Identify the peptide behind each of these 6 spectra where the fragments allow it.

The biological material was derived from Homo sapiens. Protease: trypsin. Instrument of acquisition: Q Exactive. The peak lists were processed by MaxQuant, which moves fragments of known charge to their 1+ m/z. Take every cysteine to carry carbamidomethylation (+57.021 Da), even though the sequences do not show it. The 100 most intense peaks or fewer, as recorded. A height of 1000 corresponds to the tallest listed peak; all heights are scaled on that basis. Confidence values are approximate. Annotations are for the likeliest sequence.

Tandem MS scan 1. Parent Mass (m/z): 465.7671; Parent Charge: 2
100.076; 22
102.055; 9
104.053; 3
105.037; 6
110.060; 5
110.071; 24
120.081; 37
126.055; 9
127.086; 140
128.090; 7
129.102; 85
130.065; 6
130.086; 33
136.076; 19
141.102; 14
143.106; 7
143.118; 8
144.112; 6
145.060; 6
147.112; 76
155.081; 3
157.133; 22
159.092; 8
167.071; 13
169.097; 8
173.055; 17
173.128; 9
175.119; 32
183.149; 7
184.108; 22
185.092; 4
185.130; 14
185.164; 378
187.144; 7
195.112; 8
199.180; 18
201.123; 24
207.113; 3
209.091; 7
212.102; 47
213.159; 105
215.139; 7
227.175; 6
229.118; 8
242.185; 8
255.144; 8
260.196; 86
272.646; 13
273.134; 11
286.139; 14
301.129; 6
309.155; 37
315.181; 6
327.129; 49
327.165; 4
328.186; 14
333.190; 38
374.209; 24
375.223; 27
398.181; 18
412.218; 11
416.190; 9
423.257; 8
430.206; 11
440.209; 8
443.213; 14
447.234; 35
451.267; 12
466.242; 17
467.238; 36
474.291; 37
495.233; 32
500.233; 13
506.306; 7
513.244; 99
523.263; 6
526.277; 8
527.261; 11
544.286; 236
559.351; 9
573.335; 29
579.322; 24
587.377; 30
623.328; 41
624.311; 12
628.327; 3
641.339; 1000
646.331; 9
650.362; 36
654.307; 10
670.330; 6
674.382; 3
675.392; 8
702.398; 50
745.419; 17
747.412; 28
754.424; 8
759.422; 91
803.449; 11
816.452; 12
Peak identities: no assignments
Suggested sequence: unassigned
Measured neutral mass: 929.520 Da

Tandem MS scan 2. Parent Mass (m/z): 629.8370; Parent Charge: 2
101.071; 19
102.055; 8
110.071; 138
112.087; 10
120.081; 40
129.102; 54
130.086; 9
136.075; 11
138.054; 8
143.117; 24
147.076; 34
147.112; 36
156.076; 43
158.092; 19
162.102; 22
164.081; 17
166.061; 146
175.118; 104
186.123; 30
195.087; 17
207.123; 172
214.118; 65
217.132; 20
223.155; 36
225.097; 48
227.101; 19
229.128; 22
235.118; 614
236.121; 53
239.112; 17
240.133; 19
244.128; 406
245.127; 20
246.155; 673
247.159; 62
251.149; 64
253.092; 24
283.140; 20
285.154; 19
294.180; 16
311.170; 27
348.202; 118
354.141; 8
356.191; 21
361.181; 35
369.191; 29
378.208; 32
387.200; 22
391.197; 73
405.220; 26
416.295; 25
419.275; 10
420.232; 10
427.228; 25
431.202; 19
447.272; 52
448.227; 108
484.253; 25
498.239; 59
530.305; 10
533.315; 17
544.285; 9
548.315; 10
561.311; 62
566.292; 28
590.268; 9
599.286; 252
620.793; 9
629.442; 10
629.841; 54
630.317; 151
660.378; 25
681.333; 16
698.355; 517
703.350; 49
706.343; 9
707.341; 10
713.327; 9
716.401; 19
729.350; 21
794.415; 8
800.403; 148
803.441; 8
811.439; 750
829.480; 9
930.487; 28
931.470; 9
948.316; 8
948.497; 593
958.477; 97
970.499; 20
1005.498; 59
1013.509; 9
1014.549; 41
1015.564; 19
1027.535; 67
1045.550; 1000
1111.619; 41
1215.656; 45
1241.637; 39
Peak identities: no assignments
Suggested sequence: not identified
Measured neutral mass: 1257.659 Da

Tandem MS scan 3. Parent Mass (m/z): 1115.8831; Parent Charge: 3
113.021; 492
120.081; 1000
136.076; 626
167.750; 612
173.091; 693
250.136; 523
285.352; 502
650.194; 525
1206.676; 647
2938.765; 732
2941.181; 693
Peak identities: 120.081: immonium F, 173.091: b2, 1206.676: y10
Suggested sequence: ATGHGEHFSAQELAEQDAFLREIMKTAVMK
Est. probability: 60%
Alternatives: none
Measured neutral mass: 3344.627 Da

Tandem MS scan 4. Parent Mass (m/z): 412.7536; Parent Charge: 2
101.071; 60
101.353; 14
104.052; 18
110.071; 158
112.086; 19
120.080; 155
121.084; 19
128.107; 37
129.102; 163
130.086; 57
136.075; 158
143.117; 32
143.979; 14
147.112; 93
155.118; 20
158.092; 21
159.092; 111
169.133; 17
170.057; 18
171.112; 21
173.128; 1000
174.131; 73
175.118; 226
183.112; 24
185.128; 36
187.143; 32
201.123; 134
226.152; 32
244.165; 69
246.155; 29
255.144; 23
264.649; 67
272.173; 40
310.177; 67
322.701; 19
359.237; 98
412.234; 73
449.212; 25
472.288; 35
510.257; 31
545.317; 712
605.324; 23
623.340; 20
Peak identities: no assignments
Suggested sequence: no reliable match
Measured neutral mass: 823.493 Da

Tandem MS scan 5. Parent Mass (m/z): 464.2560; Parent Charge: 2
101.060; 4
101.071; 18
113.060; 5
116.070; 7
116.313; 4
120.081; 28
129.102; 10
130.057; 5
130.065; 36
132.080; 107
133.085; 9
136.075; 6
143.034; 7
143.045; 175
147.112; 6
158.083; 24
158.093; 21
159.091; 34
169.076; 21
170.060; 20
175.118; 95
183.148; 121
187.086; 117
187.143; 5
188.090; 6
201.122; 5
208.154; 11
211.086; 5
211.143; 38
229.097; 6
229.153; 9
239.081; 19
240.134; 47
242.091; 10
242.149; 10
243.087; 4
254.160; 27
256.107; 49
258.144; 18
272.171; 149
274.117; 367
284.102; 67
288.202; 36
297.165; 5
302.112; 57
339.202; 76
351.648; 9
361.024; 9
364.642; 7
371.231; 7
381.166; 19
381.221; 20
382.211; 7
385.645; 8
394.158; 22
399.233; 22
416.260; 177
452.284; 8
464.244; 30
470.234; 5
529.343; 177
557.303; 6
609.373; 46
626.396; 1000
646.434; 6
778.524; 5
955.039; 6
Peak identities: 626.396: y5, 274.117: a2, 416.260: y3, 529.343: y4, 183.148: internal PI-CO, 175.118: y1, 339.202: internal PIQ, 284.102: b2-H2O, 302.112: b2, 609.373: y5-NH3, 211.143: internal PI, 288.202: y2, 159.091: immonium W, 399.233: y3-NH3, 158.093: y1-NH3, 101.071: immonium Q, 242.149: internal IQ, 452.284: internal PIQI
Suggested sequence: DWPIQIR
Est. probability: 85%
Alternatives: none
Intensity explained: 68%; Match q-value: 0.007; Protein: Leucine-rich repeat serine/threonine-protein kinase 2 (LRRK2, Q5S007); Species: Homo sapiens; Measured neutral mass: 926.497 Da; Order taken from the database: D1-W2

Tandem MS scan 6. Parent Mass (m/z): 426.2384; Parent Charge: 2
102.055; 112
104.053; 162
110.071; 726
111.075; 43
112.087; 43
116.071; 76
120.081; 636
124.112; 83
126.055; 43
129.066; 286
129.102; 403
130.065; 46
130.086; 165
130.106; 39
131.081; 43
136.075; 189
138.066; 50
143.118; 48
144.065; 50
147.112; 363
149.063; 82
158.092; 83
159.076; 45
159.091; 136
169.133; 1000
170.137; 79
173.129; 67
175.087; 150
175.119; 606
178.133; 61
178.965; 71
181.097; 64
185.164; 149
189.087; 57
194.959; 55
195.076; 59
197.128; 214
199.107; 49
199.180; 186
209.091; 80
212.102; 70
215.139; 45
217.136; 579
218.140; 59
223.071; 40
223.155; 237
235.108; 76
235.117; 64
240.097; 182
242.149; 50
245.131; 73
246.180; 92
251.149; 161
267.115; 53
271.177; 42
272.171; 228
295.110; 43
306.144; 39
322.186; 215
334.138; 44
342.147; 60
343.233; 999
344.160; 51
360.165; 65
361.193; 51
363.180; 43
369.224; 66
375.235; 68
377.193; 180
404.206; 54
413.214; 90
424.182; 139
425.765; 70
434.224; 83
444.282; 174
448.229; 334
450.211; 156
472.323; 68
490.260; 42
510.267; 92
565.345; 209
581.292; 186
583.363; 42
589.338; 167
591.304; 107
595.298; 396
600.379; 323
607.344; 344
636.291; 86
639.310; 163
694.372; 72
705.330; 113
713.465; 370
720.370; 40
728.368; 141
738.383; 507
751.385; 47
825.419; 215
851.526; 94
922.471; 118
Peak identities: no assignments
Suggested sequence: unknown
Measured neutral mass: 850.462 Da